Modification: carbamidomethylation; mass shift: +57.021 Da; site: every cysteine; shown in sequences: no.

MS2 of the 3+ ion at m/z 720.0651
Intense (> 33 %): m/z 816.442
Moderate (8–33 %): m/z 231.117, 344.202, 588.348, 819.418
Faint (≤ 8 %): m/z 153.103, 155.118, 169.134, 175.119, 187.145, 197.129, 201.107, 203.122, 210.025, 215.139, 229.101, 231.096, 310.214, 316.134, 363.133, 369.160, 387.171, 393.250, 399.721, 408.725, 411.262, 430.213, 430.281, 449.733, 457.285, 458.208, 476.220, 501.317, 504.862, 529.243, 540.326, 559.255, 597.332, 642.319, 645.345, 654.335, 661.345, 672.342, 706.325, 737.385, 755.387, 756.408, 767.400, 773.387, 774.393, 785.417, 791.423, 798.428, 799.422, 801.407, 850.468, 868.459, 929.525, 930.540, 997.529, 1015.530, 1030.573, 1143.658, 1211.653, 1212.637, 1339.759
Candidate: VMIIGM(+15.99)GTPVLTIPMSAAALR
ID confidence: very strong, 99%
Backbone bonds with an ion: 13 of 20
Annotated peaks:
int PV-CO: 169.13
y1: 175.12
int LT-CO: 187.15
int PV: 197.13
int PM-CO: 201.11
a2: 203.12
int LT: 215.14
int PM: 229.10
b2: 231.12
int PVL: 310.21
int PMS: 316.13
b3: 344.20
int GM(+15.99)GT: 363.13
int PMSA: 387.17
y8-H2O^2: 399.72
y8^2: 408.73
int TPVL: 411.26
y4: 430.28
b4: 457.29
int PMSAA: 458.21
y5: 501.32
int PMSAAA: 529.24
y6: 588.35
b6: 661.35
a8: 791.42
y8-H2O: 798.43
y8-NH3: 799.42
b8-H2O: 801.41
y8: 816.44
b8: 819.42
y9: 929.53
b10-H2O: 997.53
b10: 1015.53
y10: 1030.57
y11: 1143.66
b12-H2O: 1211.65

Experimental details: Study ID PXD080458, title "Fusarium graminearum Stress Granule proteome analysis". Derived from Fusarium graminearum. Sample conditions: extract: stress granule-enriched fraction. Digestion protease: trypsin. Tandem mass spectra were obtained on Q Exactive.